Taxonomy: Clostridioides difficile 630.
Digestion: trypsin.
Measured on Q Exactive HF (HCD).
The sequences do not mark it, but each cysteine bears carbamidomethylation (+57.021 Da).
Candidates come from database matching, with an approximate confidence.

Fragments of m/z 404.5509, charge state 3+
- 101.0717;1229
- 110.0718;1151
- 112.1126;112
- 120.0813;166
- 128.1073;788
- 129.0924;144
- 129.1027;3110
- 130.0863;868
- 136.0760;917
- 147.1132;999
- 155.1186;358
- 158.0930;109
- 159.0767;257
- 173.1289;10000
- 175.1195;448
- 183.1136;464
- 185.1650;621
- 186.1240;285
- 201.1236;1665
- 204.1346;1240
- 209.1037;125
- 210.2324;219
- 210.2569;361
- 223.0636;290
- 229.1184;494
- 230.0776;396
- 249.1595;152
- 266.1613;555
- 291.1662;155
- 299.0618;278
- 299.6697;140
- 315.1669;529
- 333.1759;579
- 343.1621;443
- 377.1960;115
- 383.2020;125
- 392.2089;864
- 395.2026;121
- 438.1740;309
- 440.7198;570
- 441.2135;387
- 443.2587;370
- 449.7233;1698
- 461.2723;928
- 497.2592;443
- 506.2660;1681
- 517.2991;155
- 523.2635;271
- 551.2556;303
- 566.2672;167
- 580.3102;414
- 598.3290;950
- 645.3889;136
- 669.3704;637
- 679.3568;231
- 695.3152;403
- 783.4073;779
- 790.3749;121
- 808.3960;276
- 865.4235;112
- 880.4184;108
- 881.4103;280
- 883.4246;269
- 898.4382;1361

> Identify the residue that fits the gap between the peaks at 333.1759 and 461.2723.
Gap of 128.0964 observed, consistent with residue mass 128.0950 for lysine (K).

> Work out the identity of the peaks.
a2 = 173.1289; y1-H2O = 129.1027; y8 2+ = 449.7233; y9 2+ = 506.2660; b2 = 201.1236; y8 = 898.4382; y2 = 204.1346; Imm-H = 110.0718; y1 = 147.1132; y5 = 598.3290; y4 = 461.2723; y1-NH3 = 130.0863; y7 2+ = 392.2089; y7 = 783.4073; y6 = 669.3704; y3 = 333.1759; y8-H2O 2+ = 440.7198; internal-HK = 266.1613; y3-H2O = 315.1669; internal-ID = 229.1184; b2-H2O = 183.1136; y9-H2O 2+ = 497.2592; internal-IDN = 343.1621; internal-DN = 230.0776; y8-NH3 2+ = 441.2135; y4-H2O = 443.2587; internal-DNAH = 438.1740; y2-H2O = 186.1240; y8-NH3 = 881.4103; y5 2+ = 299.6697; y7-H2O 2+ = 383.2020; internal-AH = 209.1037; internal-HKE = 395.2026; internal-HKE-H2O = 377.1960; y8-H2O = 880.4184

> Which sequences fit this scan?
TVIDNAHKEGK
Probability: 99%

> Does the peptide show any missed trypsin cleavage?
Cleavage did not occur after K8; the total is 1.